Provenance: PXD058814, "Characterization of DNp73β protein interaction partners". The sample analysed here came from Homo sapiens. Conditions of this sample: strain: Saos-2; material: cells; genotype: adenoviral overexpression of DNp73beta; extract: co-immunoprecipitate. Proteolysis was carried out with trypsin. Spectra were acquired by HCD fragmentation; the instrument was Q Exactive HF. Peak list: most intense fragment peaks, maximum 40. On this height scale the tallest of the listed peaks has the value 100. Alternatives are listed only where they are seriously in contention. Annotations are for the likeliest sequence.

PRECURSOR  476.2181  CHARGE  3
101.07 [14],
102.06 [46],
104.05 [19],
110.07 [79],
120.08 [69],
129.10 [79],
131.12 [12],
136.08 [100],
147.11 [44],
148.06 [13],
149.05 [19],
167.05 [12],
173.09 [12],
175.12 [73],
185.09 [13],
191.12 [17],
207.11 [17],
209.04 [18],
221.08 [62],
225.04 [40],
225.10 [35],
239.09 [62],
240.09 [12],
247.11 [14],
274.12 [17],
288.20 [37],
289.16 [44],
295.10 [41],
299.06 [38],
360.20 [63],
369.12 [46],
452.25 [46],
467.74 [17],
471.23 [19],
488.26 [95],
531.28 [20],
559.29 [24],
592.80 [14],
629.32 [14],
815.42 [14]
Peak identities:
175.12: y1 +R
289.16: y3 +GG
360.20: y4 +A
488.26: y5 +Q
559.29: y6 +A
274.12: b2 +IC[Carbamidomethyl]
471.23: y5-NH3
101.07: Imm-Q
102.06: Imm-E
136.08: Imm-Y
Sequence: IC[Carbamidomethyl]ESYNTAQAGGR
Estimated confidence: very high
Calculated monoisotopic mass: 1425.6307 Da; Mass error: +1.3 ppm; Share of listed intensity explained: 35%; Order not shown by the fragments: I1-C2, E3-T7